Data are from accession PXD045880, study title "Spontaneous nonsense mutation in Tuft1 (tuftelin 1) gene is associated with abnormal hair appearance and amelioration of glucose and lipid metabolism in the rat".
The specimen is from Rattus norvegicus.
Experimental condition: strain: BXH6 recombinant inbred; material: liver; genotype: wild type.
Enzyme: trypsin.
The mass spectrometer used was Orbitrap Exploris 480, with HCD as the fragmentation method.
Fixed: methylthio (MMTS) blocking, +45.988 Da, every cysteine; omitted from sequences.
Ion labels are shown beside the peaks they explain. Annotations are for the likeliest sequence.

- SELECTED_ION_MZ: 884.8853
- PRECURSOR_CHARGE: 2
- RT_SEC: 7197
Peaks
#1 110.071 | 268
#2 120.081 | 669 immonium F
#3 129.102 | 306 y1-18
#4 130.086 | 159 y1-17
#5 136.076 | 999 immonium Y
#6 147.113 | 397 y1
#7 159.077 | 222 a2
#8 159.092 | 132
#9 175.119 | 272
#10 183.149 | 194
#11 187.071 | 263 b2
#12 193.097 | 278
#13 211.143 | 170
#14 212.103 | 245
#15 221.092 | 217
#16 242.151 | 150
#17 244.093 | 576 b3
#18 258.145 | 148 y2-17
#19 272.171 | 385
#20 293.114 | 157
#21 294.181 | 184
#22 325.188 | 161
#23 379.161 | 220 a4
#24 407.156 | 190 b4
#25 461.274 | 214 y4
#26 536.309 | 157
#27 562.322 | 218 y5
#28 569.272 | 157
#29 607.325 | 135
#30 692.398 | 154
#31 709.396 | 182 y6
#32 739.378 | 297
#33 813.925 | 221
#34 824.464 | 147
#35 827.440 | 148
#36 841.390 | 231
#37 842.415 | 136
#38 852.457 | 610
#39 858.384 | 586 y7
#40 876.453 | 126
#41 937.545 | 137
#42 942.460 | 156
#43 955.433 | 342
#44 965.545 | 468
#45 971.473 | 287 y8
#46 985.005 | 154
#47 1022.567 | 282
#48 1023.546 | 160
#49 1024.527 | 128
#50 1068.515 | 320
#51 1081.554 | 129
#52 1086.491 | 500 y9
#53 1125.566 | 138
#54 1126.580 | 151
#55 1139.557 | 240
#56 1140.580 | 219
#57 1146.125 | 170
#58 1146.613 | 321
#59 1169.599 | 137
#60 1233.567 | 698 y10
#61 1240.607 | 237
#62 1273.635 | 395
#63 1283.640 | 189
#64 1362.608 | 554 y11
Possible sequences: {"DAGYEFDICFTSVQK": "99%"}
Formula: C78H113N17O26S2 | Monoisotopic mass: 1767.7484 Da | Precursor mass error: +4.3 ppm | Matched intensity: 43% | Backbone bonds with an ion: 11 of 14 | Source protein: Phosphoglycerate mutase 1 (Pgam1, P25113) | Protein's organism: Rattus norvegicus | Precursor neutral mass: 1767.756 Da | Order not fixed by the main ion series: D1-A2, S12-Q14